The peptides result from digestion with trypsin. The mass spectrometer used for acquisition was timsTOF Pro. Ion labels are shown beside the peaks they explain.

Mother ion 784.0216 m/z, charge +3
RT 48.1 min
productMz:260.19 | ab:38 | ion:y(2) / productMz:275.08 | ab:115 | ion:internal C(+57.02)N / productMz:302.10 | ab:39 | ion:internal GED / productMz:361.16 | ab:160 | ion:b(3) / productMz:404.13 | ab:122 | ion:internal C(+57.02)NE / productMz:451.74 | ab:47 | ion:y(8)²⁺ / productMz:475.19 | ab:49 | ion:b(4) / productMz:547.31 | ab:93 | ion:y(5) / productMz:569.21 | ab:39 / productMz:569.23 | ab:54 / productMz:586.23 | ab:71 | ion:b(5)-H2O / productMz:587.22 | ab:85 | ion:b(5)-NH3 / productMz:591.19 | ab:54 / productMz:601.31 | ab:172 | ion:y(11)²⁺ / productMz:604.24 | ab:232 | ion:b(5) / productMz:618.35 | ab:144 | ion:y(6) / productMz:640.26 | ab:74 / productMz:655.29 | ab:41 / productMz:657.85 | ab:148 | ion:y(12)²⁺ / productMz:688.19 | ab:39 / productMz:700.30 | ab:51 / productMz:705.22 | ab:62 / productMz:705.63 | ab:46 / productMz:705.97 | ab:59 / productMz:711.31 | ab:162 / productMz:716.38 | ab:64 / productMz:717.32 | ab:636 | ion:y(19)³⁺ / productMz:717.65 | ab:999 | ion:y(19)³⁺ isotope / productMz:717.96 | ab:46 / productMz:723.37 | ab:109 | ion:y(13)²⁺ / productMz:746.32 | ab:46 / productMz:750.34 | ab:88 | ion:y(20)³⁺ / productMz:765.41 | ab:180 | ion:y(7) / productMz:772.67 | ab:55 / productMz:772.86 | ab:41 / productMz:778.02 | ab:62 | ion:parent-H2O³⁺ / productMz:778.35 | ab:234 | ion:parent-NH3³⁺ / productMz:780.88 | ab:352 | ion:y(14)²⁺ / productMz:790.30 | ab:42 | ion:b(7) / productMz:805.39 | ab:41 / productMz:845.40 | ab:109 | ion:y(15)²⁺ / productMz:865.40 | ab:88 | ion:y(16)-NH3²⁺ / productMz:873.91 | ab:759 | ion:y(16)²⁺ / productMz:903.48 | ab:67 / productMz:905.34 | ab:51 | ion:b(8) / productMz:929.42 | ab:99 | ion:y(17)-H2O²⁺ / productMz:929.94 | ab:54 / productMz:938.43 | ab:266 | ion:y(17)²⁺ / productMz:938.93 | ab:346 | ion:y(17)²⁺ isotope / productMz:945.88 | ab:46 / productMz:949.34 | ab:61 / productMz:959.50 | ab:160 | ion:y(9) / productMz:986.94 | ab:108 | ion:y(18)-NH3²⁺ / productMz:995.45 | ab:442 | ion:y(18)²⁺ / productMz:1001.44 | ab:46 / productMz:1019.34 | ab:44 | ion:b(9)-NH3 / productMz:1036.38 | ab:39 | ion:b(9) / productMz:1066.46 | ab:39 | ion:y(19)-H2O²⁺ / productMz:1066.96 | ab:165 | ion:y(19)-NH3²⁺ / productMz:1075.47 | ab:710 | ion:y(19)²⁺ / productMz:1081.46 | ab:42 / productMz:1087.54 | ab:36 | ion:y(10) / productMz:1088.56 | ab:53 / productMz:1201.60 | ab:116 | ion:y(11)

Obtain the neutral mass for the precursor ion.
A neutral mass of 2349.043 Da follows from (m/z − 1.00728) × 3.

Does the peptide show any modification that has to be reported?
Yes, it carries carbamidomethylation on C3.

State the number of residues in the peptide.
21 residues.

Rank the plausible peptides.
TVC(+57.02)NEGEDMINQGHFASAEIK (99%)